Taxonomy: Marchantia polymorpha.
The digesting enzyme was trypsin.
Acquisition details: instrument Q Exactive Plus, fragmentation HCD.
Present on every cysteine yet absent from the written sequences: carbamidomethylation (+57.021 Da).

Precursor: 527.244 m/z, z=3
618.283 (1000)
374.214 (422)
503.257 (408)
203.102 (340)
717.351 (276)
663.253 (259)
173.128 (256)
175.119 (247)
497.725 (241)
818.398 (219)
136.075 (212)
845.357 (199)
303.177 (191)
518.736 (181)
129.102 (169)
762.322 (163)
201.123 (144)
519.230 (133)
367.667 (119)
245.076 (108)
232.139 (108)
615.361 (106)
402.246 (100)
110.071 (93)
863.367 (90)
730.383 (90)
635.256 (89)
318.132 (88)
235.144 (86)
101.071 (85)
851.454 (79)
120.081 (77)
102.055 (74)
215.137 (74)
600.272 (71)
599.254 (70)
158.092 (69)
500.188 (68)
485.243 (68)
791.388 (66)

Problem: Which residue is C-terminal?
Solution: Arginine, R.

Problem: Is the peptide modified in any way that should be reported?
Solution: Yes. Modification list: oxidation on M2.

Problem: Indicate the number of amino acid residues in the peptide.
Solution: It contains 15 residues.

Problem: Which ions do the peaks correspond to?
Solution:
175.119 → y1
232.139 → y2
303.177 → y3
374.214 → y4
503.257 → y5
618.283 → y6
717.351 → y7
818.398 → y8
500.188 → b5
663.253 → b6
762.322 → b7
863.367 → b8
158.092 → y1-NH3
485.243 → y5-H2O
600.272 → y6-H2O
599.254 → b6-CH4SO
845.357 → b8-H2O
635.256 → a6
173.128 → internal VT-CO
201.123 → internal VT
245.076 → internal DE
102.055 → imm(E)
110.071 → imm(H)
136.075 → imm(Y)

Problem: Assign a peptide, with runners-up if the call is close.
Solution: AM[+15.9949]HSGYVTVDEAAGR, very likely, 90%; or AMH[+15.9949]SGYVTVDEAAGR, long shot, 5%
Same sequence; the site is what is uncertain.

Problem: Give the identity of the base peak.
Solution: At m/z 618.283: y6, corresponding to the last 6 residues (DEAAGR), charge 1+.

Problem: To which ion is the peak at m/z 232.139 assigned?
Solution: That's y2 at m/z 232.139, in other words the last 2 residues (GR), charge 1+.

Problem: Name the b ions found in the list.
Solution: b5, b6, b7 and b8.

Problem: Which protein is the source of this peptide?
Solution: Carboxypeptidase (Mp_7g07030, A0AAF6BWY5), residues 54 to 68; the same sequence is also encoded elsewhere (other genes: 1).